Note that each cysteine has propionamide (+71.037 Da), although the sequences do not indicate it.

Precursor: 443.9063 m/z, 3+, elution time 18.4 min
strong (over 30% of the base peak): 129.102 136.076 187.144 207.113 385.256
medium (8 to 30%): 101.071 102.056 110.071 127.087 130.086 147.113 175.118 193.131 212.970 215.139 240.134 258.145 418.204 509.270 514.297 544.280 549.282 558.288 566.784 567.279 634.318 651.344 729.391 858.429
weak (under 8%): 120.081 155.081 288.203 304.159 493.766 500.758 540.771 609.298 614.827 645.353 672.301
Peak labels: 175.118 -> y1 +R, 288.203 -> y2 +L, 385.256 -> y3 +P, 193.131 -> y3^2, 514.297 -> y4 +E, 729.391 -> y6 +SQ, 858.429 -> y7 +E, 493.766 -> y8^2 +K, 558.288 -> y9^2 +E, 614.827 -> y10^2 +L, 215.139 -> b2 +TL, 549.282 -> y9-18^2, 187.144 -> a2, 240.134 -> int(EK-18), 258.145 -> int(EK), 101.071 -> Q immonium, 102.056 -> E immonium
Sequence: TLEKESQEPLR, almost certain
Modifications: none
Elemental formula: C56H96N16O21
Mass error: +2.6 ppm
Intensity explained: 50%
Bonds covered: 9 of 10
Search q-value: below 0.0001
Organism: Bos taurus
Measured neutral mass: 1328.697 Da

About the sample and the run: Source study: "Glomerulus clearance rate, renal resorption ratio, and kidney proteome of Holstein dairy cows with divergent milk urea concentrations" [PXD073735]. In terms of species, the sample is from Bos taurus. The sample: strain: German Holstein; material: kidney cortex and medulla; medium: total mixed ration, 15% crude protein. The proteins were cleaved with trypsin. The peptides were measured on Q Exactive HF.